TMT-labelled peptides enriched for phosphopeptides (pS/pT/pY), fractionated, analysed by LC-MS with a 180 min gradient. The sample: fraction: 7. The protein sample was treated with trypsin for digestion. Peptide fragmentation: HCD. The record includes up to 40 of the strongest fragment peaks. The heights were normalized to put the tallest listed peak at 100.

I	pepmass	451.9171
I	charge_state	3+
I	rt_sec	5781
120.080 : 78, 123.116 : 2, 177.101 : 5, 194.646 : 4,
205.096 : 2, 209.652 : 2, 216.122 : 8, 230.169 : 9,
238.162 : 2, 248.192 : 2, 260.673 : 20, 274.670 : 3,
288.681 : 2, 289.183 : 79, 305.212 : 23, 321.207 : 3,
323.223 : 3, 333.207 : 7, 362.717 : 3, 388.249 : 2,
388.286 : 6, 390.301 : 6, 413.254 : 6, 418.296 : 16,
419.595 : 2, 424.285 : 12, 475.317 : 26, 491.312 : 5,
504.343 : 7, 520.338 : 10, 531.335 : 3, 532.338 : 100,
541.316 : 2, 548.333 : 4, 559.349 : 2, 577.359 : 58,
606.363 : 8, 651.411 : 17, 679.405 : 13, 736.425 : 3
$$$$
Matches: {"[+304.2071]-LGGFGS[+79.9663]K[+304.2071]": "secure, 98%"}
Molecular formula: C46[13C]14H99N10[15N]4O18P; Explained intensity: 82%; Backbone bonds with an ion: 5 of 6; Order not fixed by the main ion series: S6-K7
Fragment ions:
120.080: immonium F
177.101: int(GF-CO)
205.096: int(GF)
260.673: y2-H3PO4(2+)
289.183: y3-H3PO4(2+)
305.212: cleaved tag
362.717: y4-H3PO4(2+)
390.301: a1
418.296: b1
475.317: b2
504.343: a3
520.338: y2-H3PO4
532.338: b3
577.359: y3-H3PO4
651.411: a4
679.405: b4
736.425: b5